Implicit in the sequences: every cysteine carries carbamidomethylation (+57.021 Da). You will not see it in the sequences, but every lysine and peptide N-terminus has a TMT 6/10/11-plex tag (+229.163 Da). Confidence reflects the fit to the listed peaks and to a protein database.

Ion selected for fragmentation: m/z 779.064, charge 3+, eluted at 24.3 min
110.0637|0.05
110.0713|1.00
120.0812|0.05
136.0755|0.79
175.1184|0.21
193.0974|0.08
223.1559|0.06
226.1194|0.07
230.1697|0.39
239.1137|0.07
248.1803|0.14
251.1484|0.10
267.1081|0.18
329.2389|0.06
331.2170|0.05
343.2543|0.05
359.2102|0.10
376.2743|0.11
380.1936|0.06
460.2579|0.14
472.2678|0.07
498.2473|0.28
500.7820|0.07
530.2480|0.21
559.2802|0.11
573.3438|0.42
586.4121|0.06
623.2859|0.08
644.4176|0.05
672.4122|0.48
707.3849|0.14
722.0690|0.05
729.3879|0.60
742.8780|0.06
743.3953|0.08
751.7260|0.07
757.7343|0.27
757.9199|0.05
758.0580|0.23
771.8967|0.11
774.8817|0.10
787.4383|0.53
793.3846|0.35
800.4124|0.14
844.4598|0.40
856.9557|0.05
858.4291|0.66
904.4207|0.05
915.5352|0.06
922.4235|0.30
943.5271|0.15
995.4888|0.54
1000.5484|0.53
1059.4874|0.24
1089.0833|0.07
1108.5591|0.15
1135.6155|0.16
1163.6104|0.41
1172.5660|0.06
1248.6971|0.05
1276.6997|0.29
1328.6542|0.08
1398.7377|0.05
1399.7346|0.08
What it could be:
1. ETLVN[Deamidated]GVGYLHEGLTAM[Oxidation]ER - almost certain
Calculated monoisotopic mass: 2334.1729 Da
Matched intensity: 87%
Bonds covered: 15 of 18
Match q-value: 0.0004
Protein: Activating signal cointegrator 1 complex subunit 3 (SNRNP200, A0A8V0Z655)
Position in protein: 1611-1629
Protein's organism: Gallus gallus
Precursor neutral mass: 2334.170 Da
Residues whose order the peaks leave open: T15-E18
Fragment annotation:
y1 +R 175.1184
y5 623.2859
y7 +GL 793.3846
y8 +E 922.4235
y9 +H 1059.4874
y9 2+ 530.2480
y10 +L 1172.5660
y14 2+ 774.8817
b1 +E 359.2102
b2 +T 460.2579
b3 +L 573.3438
b4 +V 672.4122
b5 +N[Deamidated] 787.4383
b6 +G 844.4598
b7 +V 943.5271
b8 +G 1000.5484
b9 +Y 1163.6104
b10 +L 1276.6997
b11 2+ +H 707.3849
b12 2+ +E 771.8967
b13 2+ +G 800.4124
b14 2+ +L 856.9557
y5-CH4SO 559.2802
y7-CH4SO 729.3879
y8-CH4SO 858.4291
y8-H2O 904.4207
y9-CH4SO 995.4888
y9-CH4SO 2+ 498.2473
y12-CH4SO 1328.6542
y14-CH4SO 2+ 742.8780
a1 331.2170
a4 644.4176
a7 915.5352
a9 1135.6155
a10 1248.6971
p-CH4SO 3+ 757.7343
internal LH-CO 223.1559
internal HE-CO 239.1137
internal LH 251.1484
internal HE 267.1081
internal LHE 380.1936
Imm-H 110.0713
Imm-Y 136.0755
tag ion 230.1697

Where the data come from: Organism of origin: Gallus gallus. Bursa ground in liquid nitrogen, TCA/acetone precipitation, SDS lysis, trypsin digestion, TMT labelling and pooling, high-pH reversed-phase fractionation into 6 fractions; nanoLC (EASY-nLC 1000) Q Exactive Plus DDA. Sample details: strain: specific-pathogen-free chicken; material: bursa of Fabricius; fraction: 5. Protein cleavage by trypsin. Spectra were recorded on Q Exactive Plus using HCD fragmentation.